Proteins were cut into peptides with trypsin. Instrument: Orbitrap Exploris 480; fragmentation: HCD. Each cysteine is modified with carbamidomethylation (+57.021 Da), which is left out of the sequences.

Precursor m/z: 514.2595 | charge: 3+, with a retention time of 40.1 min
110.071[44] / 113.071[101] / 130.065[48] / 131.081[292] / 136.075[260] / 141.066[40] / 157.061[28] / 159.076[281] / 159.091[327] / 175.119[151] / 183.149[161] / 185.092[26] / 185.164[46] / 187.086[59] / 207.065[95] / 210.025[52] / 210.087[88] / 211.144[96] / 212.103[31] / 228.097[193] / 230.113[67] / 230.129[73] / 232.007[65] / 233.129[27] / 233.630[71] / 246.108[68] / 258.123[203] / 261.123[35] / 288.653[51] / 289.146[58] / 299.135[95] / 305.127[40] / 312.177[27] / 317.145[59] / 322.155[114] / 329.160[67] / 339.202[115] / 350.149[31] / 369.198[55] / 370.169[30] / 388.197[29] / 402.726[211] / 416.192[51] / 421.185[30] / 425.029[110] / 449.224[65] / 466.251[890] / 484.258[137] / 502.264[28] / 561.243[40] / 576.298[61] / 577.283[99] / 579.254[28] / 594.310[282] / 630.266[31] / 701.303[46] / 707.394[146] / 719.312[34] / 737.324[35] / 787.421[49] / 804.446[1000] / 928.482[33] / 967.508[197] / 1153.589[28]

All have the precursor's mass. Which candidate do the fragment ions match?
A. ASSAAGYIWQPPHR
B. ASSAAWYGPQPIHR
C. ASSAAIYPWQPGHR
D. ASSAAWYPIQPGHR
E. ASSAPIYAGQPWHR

D = ASSAAWYPIQPGHR. b and y ions matched to peaks: 6 for A, 11 for B, 10 for C, 16 for D and 5 for E.

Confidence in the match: 99%
Identified fragments: y1 175.119; y2 312.177; y3 369.198; y4 466.251; y4²⁺ 233.630; y5 594.310; y6 707.394; y7 804.446; y7²⁺ 402.726; y8 967.508; y8²⁺ 484.258; y9 1153.589; b2 159.076; b3 246.108; b4 317.145; b7 737.324; y4-NH3 449.224; y5-NH3 577.283; y5-NH3²⁺ 289.146; y7-NH3 787.421; b2-H2O 141.066; b3-H2O 228.097; b4-H2O 299.135; b5-H2O 370.169; b7-H2O 719.312; a2 131.081; PI-CO internal 183.149; PI internal 211.144; SAA-H2O internal 212.103; SAA internal 230.113; AW-CO internal 230.129; YP-CO internal 233.129; AW internal 258.123; YP internal 261.123; WY-CO internal 322.155; AAW internal 329.160; PIQ internal 339.202; WY internal 350.149; SAAW internal 416.192; AWY internal 421.185; YPIQ internal 502.264; imm. H 110.071; imm. Y 136.075; imm. W 159.091